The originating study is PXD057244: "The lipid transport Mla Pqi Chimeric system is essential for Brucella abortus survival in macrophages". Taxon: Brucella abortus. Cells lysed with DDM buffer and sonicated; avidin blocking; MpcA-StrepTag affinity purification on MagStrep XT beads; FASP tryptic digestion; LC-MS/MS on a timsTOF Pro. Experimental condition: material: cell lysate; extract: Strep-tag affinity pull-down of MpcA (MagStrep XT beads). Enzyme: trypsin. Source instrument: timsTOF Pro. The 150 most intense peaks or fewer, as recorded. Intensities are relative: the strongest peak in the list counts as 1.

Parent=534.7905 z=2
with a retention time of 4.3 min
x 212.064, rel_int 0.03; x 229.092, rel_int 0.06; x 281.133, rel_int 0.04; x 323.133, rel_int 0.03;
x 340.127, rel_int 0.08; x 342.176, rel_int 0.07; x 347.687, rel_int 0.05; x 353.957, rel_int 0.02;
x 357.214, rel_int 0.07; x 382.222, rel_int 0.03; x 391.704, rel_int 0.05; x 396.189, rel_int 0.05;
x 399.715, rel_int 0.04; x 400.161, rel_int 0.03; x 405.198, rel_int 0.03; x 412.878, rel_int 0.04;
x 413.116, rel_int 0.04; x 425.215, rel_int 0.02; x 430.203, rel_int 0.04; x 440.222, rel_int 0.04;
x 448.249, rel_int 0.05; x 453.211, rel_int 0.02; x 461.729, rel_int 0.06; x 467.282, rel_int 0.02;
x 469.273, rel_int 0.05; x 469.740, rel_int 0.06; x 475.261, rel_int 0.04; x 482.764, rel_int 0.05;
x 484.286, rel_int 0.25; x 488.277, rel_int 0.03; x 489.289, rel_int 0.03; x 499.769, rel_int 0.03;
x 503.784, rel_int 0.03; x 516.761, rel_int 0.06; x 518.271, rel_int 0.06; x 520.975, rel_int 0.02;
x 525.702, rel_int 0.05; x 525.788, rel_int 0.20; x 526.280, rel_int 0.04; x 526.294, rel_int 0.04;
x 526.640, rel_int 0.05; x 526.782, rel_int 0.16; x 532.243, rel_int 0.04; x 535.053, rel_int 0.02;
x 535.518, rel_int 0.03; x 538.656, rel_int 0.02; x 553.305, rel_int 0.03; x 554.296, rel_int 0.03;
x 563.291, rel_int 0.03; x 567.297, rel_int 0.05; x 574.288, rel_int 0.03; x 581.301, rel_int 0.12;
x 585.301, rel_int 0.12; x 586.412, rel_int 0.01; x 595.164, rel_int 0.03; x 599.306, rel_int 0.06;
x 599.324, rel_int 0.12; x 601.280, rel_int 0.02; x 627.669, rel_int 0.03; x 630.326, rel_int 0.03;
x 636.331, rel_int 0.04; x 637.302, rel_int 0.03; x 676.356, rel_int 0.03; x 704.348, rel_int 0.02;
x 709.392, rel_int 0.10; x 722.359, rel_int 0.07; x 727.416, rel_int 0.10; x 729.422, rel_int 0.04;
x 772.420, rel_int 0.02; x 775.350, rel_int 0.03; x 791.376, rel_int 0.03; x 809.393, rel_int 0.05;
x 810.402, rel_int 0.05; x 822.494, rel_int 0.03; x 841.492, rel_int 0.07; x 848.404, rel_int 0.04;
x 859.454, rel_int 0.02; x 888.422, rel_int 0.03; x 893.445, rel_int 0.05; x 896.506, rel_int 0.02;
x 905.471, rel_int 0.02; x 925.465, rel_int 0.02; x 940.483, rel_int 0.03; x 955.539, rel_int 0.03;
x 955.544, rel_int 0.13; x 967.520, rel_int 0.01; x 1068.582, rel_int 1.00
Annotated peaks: 484.286 -> y(4); 599.306 -> y(5); 727.416 -> y(6); 229.092 -> b(2); 342.176 -> b(3); 585.301 -> b(5); 722.359 -> b(6); 809.393 -> b(7); 405.198 -> b(7)^2; 581.301 -> y(5)-H2O; 709.392 -> y(6)-H2O; 822.494 -> y(7)-H2O; 212.064 -> b(2)-NH3; 567.297 -> b(5)-H2O; 704.348 -> b(6)-H2O; 791.376 -> b(7)-H2O; 396.189 -> b(7)-H2O^2; 525.788 -> precursor-H2O^2; 526.280 -> precursor-NH3^2; 1068.582 -> precursor; 340.127 -> internal-N(deam)HS; 357.214 -> internal-LKN(deam); 453.211 -> internal-N(deam)HSI; 526.294 -> precursor-H2O^2 iso1; 810.402 -> b(7) iso1
Top hit: NNLKN(deam)HSIK
Est. probability: 0.99
Other possibilities: none
Mods: deamidation on N5
Formula: C45H77N15O15
Theoretical neutral mass: 1067.5724 Da
Order not fixed by the main ion series: I8-K9